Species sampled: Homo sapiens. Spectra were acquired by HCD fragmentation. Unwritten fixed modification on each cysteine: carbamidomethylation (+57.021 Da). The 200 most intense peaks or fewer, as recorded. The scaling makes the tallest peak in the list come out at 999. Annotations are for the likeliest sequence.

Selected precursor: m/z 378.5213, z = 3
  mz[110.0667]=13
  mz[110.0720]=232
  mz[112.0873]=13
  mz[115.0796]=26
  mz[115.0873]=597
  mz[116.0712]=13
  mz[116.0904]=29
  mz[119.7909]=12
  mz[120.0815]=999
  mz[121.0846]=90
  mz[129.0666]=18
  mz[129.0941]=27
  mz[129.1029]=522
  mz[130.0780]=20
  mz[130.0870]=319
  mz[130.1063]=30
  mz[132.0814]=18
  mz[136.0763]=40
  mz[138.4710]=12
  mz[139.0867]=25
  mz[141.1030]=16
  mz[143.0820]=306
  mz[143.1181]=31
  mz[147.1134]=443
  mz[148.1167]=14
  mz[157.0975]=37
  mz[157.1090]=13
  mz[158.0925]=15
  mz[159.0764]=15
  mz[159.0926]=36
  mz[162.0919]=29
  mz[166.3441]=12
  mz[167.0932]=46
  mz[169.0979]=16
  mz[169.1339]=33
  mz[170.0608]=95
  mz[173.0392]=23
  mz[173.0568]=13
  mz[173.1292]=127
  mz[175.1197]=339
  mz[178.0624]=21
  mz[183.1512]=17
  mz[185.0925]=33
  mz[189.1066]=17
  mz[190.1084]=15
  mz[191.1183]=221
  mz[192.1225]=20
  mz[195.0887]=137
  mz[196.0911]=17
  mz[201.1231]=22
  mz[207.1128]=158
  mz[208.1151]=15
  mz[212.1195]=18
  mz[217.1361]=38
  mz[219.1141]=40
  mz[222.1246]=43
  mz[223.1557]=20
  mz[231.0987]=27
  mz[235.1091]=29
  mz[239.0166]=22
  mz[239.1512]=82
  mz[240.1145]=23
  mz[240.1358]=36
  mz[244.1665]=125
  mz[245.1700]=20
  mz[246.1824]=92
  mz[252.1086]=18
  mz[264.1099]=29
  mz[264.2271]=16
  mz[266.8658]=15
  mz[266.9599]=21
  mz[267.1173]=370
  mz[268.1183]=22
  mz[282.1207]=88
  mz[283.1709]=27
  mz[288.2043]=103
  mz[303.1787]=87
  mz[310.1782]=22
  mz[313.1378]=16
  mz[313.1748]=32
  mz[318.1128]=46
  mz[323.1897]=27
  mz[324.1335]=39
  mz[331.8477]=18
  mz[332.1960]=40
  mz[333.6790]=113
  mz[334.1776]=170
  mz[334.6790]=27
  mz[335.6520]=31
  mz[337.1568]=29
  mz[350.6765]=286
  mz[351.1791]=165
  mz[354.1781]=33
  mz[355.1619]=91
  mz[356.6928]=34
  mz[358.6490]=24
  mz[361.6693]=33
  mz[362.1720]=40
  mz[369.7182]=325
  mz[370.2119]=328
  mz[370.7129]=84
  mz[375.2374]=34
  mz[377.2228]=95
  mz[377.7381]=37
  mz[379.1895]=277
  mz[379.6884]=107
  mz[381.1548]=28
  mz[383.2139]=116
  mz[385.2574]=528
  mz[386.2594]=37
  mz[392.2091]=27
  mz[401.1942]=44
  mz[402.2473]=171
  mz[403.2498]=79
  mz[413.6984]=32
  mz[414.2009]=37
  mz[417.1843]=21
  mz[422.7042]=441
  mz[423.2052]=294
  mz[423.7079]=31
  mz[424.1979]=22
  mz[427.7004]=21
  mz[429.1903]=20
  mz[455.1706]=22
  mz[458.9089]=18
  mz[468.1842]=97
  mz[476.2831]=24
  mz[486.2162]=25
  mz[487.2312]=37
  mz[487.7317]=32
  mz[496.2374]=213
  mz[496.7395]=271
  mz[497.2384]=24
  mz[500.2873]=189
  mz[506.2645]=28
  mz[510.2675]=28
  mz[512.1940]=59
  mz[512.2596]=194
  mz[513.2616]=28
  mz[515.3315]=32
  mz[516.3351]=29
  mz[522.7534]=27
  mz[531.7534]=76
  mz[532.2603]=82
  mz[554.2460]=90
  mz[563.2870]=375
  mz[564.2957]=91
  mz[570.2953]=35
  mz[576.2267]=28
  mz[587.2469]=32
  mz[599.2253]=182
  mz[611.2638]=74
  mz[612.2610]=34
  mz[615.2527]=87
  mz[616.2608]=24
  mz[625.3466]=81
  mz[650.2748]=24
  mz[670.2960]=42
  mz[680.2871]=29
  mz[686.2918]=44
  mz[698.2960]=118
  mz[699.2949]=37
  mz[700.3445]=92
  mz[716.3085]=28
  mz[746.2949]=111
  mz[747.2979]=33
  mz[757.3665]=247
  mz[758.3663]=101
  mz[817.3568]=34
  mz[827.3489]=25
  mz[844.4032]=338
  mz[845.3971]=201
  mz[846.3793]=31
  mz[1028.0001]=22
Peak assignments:
mz,ion
110.0720,imm H
115.0796,y2-NH3++
115.0873,a2+
116.0904,a2+ M+1
120.0815,imm F
121.0846,imm F M+1
129.1029,y1-H2O+
130.0870,y1-NH3+
130.1063,y1-H2O+ M+1
143.0820,b2+
147.1134,y1+
148.1167,y1+ M+1
167.0932,GH-CO internal
191.1183,AF-CO internal
192.1225,AF-CO internal M+1
195.0887,GH internal
196.0911,GH internal M+1
207.1128,FS-CO internal
208.1151,FS-CO internal M+1
219.1141,AF internal
235.1091,FS internal
246.1824,y2+
252.1086,GHG internal
264.1099,SGH-H2O internal
282.1207,SGH internal
318.1128,GEM internal
324.1335,HGE internal
350.6765,y6++
351.1791,y6++ M+1
381.1548,GHGE internal
413.6984,y8-H2O++
417.1843,GEMV internal
422.7042,y8++
423.2052,y8++ M+1
423.7079,y8++ M+2
429.1903,FSGH internal
455.1706,HGEM internal
487.2312,y9-H2O++
487.7317,y9-H2O++ M+1
496.2374,y9++
506.2645,y4+
522.7534,y10-H2O++
531.7534,y10++
563.2870,y5+
564.2957,y5+ M+1
700.3445,y6+
757.3665,y7+
758.3663,y7+ M+1
844.4032,y8+
What it could be: {"AAFSGHGEMVK": "99%"}
Modifications: none
Precursor error: +7.5 ppm
Intensity explained: 49%
Cleavages seen: 9 of 10
Organism: Homo sapiens
Observed mass: 1132.542 Da
Residues whose order the peaks leave open: E8-M9